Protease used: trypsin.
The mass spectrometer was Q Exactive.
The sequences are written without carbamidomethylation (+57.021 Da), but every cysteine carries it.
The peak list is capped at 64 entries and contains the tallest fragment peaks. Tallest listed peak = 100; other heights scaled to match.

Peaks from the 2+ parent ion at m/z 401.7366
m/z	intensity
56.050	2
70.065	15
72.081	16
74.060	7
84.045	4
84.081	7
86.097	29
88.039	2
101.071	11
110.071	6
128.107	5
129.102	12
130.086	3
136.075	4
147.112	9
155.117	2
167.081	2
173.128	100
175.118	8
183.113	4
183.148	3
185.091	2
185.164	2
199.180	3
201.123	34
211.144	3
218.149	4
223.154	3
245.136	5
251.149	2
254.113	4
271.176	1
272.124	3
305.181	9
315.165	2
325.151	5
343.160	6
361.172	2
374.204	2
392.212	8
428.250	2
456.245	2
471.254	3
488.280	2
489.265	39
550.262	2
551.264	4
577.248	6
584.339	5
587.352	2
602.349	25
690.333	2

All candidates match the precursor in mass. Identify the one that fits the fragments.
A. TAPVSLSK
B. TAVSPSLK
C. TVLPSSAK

C
The b and y ions that match come to 2 for A, 2 for B and 8 for C.

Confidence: 99%
Peaks accounted for: 70.065 (P immonium), 72.081 (V immonium), 74.060 (a1), 84.081 (K-17 immonium), 86.097 (L/I immonium), 129.102 (y1-18), 130.086 (y1-17), 147.112 (y1), 167.081 (int PS-18), 173.128 (a2), 183.113 (b2-18), 183.148 (int LP-28), 185.091 (int PS), 201.123 (b2), 211.144 (int LP), 218.149 (y2), 245.136 (y5(2+)), 254.113 (int PSS-18), 272.124 (int PSS), 305.181 (y3), 343.160 (int PSSA), 374.204 (y4-18), 392.212 (y4), 471.254 (y5-18), 489.265 (y5), 584.339 (y6-18), 602.349 (y6)